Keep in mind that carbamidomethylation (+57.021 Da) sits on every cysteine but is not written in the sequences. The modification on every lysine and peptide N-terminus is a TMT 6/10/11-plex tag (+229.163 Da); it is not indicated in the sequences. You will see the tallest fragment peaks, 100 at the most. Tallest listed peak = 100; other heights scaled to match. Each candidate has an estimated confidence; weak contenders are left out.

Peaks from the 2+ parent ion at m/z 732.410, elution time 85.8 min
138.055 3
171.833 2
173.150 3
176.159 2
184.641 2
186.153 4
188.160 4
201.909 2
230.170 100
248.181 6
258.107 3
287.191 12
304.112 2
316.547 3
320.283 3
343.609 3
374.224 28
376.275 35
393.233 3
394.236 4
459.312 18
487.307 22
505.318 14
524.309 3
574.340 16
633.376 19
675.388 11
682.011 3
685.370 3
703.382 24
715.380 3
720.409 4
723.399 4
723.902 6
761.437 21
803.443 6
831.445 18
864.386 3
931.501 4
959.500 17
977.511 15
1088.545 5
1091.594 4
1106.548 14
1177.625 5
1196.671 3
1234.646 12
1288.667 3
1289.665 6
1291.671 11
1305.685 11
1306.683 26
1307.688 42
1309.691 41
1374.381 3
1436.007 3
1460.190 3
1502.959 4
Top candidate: GSLSEQQEK
Estimated confidence: 0.99
Modified residues: only the fixed ones
Molecular formula: C56[13C]8H108N14[15N]2O22
Explained intensity: 62%
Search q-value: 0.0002
Protein: Protein bicaudal D homolog 2 (BICD2, Q8TD16)
Location: 378-386
Precursor neutral mass: 1462.805 Da
Stretches of unproven order: none
Fragment assignments:
cleaved tag 230.170
int(EQ) 258.107
b1 287.191
b2 374.224
y1 376.275
a3 459.312
b3 487.307
y2 505.318
b4 574.340
y3 633.376
a5 675.388
b5-H2O 685.370
b5 703.382
prec-H2O++ 723.399
prec-NH3++ 723.902
y4 761.437
a6 803.443
b6 831.445
a7 931.501
b7 959.500
y6 977.511
b8 1088.545
y8 1177.625

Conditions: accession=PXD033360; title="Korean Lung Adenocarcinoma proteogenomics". Organism(s): Homo sapiens. Recorded for this sample: material: lung tissue; clinical group: never-smoker lung adenocarcinoma without EGFR or ALK alteration; extract: tryptic peptides, high-pH reversed-phase fraction, global proteome; fraction: 4. Digest: trypsin. Precursors were fragmented using HCD; instrument: Q Exactive.